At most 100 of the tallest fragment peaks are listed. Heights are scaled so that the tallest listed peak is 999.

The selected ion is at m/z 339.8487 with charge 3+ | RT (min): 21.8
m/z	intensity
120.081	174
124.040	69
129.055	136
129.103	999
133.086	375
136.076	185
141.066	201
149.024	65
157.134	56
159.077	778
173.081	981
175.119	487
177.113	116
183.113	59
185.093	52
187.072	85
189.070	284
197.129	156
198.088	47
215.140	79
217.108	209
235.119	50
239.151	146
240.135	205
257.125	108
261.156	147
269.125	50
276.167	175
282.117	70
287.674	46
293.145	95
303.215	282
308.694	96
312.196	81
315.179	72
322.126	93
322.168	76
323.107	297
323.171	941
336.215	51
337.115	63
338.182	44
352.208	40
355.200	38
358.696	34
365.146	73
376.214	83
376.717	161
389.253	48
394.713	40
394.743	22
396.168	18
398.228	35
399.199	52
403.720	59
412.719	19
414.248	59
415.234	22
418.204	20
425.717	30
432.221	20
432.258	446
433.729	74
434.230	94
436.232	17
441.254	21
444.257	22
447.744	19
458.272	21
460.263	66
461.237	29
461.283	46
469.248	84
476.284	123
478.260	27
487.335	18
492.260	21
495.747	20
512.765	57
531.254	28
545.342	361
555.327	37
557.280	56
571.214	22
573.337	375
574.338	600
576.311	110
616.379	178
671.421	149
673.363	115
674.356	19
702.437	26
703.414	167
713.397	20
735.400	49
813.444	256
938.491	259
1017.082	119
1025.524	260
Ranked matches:
  DAQSAIEKR 99%
PTMs: none; Formula: C41H72N14O16; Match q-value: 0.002; Order taken from the database: D1-A2
Annotated peaks: a2 = 159.077, y1 = 175.119, b2 = 187.072, y2 = 303.215, y5++ = 308.694, y6++ = 352.208, y3-H2O = 414.248, y3-NH3 = 415.234, y3 = 432.258, y4 = 545.342, y5 = 616.379, y6 = 703.414

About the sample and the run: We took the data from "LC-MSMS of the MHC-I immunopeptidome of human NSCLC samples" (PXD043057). This one is from Homo sapiens. Recorded for this sample: material: lung tumor tissue; clinical group: non-small cell lung carcinoma; extract: MHC class I immunoprecipitation (W6/32), eluted peptides. The workflow contained no protease digestion step. Instrument used: orbitrap.